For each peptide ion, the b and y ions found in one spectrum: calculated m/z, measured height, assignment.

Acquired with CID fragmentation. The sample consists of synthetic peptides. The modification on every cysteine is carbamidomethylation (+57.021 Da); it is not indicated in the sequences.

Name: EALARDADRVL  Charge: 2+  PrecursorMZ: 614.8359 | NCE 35
201.087 = 39 [b2]
231.170 = 26 [y2]
314.171 = 39 [b3]
385.208 = 53 [b4]
387.271 = 828 [y3]
421.704 = 13 [b8²⁺]
422.735 = 26 [y7²⁺]
458.254 = 79 [y8²⁺]
499.754 = 880 [b9²⁺]
502.298 = 158 [y4]
514.796 = 79 [y9²⁺]
541.309 = 158 [b5]
549.289 = 486 [b10²⁺]
550.315 = 683 [y10²⁺]
573.336 = 565 [y5]
656.336 = 486 [b6]
688.362 = 210 [y6]
727.373 = 39 [b7]
842.400 = 999 [b8]
844.464 = 39 [y7]

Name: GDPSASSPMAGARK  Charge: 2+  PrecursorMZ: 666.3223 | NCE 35
428.178 = 10 [b5]
431.272 = 10 [y4]
488.256 = 20 [y10²⁺]
515.210 = 10 [b6]
580.298 = 999 [y12²⁺]
602.242 = 30 [b7]
730.403 = 90 [y7]
817.435 = 40 [y8]
904.467 = 50 [y9]
975.504 = 20 [y10]

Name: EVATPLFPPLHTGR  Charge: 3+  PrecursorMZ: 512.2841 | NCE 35
389.222 = 70 [y7²⁺]
462.756 = 30 [y8²⁺]
567.825 = 999 [y10²⁺]
618.348 = 20 [y11²⁺]
653.867 = 60 [y12²⁺]

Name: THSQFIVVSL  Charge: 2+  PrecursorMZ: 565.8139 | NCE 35
219.134 = 400 [y2]
318.202 = 220 [y3]
407.216 = 130 [b7²⁺]
417.271 = 180 [y4]
454.204 = 10 [b4]
456.751 = 519 [b8²⁺]
500.267 = 999 [b9²⁺]
530.355 = 40 [y5]
601.273 = 30 [b5]
714.357 = 280 [b6]
813.425 = 500 [b7]
912.494 = 789 [b8]
999.526 = 60 [b9]